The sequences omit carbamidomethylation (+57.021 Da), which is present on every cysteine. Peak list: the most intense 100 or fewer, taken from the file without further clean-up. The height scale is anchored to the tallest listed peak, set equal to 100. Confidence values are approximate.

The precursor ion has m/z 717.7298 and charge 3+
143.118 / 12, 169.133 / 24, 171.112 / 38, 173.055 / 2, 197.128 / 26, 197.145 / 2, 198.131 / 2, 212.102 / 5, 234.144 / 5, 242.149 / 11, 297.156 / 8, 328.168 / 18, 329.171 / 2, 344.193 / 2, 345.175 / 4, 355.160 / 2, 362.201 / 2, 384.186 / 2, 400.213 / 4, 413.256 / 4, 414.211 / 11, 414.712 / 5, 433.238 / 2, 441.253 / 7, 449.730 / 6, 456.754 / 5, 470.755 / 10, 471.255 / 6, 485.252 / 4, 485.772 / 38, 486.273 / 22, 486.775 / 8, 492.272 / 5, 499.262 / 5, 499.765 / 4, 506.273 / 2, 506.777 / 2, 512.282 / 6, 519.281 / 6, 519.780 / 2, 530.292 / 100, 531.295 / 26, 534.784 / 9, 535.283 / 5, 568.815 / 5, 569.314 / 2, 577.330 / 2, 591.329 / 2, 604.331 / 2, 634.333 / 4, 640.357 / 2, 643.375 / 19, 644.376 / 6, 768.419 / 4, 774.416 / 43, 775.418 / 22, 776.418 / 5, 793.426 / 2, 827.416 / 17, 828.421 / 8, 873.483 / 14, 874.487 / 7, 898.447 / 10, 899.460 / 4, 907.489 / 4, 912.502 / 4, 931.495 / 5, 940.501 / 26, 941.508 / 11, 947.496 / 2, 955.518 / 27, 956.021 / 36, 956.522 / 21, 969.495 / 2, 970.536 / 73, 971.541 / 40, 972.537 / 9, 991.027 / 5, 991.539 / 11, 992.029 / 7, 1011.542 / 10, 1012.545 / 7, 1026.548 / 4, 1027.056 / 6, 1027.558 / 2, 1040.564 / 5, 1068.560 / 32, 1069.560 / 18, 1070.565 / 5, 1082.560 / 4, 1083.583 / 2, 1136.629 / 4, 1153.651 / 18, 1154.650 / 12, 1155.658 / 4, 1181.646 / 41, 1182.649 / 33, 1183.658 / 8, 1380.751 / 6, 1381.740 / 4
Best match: VAAPNLSRMGAIPVMIPAQSK
Conf.: very high, 99%
Modifications: none; Molecular formula: C94H163N27O26S2; Calculated mass: 2150.1704 Da; Intensity explained: 84%; Bond coverage: 15 of 20; Neutral mass: 2150.168 Da
Marked peaks: 143.118: a_2+ | 169.133: internal-PV-CO | 171.112: b_2+ | 197.128: internal-PV | 198.131: internal-PV iso1 | 212.102: internal-PN | 234.144: y_2+ | 242.149: b_3+ | 297.156: internal-PAQ | 328.168: internal-PVM | 329.171: internal-PVM iso1 | 344.193: y_3-H2O+ | 345.175: y_3-NH3+ | 362.201: y_3+ | 384.186: internal-PAQS | 433.238: y_4+ | 441.253: internal-IPVM | 470.755: b_9++ | 471.255: b_9++ iso1 | 485.772: y_9++ | 486.273: y_9++ iso1 | 486.775: y_9++ iso2 | 499.262: b_10++ | 499.765: b_10++ iso1 | 512.282: y_5-H2O+ | 530.292: y_5+ | 531.295: y_5+ iso1 | 534.784: b_11++ | 535.283: b_11++ iso1 | 591.329: b_12++ | 643.375: y_6+ | 644.376: y_6+ iso1 | 774.416: y_7+ | 775.418: y_7+ iso1 | 776.418: y_7+ iso2 | 793.426: y_15++ | 873.483: y_8+ | 874.487: y_8+ iso1 | 912.502: a_9+ | 940.501: b_9+ | 941.508: b_9+ iso1 | 955.518: y_18++ | 956.021: y_18++ iso1 | 956.522: y_18++ iso2 | 970.536: y_9+ | 971.541: y_9+ iso1 | 972.537: y_9+ iso2 | 991.027: y_19++ | 1026.548: y_20++ | 1027.056: y_20++ iso1 | 1027.558: y_20++ iso2 | 1040.564: a_11+ | 1068.560: b_11+ | 1069.560: b_11+ iso1 | 1070.565: b_11+ iso2 | 1153.651: a_12+ | 1154.650: a_12+ iso1 | 1155.658: a_12+ iso2 | 1181.646: b_12+ | 1182.649: b_12+ iso1 | 1183.658: b_12+ iso2

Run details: The sample was taken from Homo sapiens. Enzyme used for proteolysis: trypsin. For these spectra the fragmentation method was HCD.